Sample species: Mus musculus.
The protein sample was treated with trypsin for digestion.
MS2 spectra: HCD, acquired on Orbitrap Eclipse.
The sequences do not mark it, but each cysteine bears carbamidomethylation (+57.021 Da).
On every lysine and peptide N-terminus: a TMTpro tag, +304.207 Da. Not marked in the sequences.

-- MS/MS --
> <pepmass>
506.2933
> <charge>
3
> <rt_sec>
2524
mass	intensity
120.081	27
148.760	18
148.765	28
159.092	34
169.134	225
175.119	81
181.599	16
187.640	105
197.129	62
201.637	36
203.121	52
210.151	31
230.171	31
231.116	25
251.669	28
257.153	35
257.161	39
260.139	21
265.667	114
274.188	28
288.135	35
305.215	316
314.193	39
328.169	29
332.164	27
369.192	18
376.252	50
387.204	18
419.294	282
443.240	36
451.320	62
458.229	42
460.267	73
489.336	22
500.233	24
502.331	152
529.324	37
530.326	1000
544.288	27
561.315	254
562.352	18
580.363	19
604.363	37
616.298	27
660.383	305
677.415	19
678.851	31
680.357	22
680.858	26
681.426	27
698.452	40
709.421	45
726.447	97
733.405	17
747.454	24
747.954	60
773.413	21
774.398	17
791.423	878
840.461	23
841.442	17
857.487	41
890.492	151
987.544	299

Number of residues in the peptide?
The peptide has 10 residues.

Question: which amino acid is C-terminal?
The residue is arginine (R).

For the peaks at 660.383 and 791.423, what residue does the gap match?
Measured gap 131.040 versus residue mass 131.040: a match to methionine (M).

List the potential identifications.
PQPVMVTWVR
Match confidence: 99%
Alternative assignments: none

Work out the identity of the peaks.
159.092 (imm(W)); 169.134 (int(PV-CO)); 175.119 (y1); 197.129 (int(PV)); 203.121 (int(VM-CO)); 231.116 (int(VM)); 257.161 (y2-NH3); 260.139 (int(TW-CO)); 274.188 (y2); 288.135 (int(TW)); 305.215 (cleaved tag); 328.169 (int(PVM)); 332.164 (int(MVT)); 369.192 (int(VTW-H2O)); 387.204 (int(VTW)); 443.240 (y3-NH3); 460.267 (y3); 502.331 (a2); 530.326 (b2); 544.288 (y4-NH3); 561.315 (y4); 660.383 (y5); 698.452 (a4); 709.421 (b4-NH3); 726.447 (b4); 773.413 (y6-H2O); 774.398 (y6-NH3); 791.423 (y6); 840.461 (b5-NH3); 857.487 (b5); 890.492 (y7); 987.544 (y8)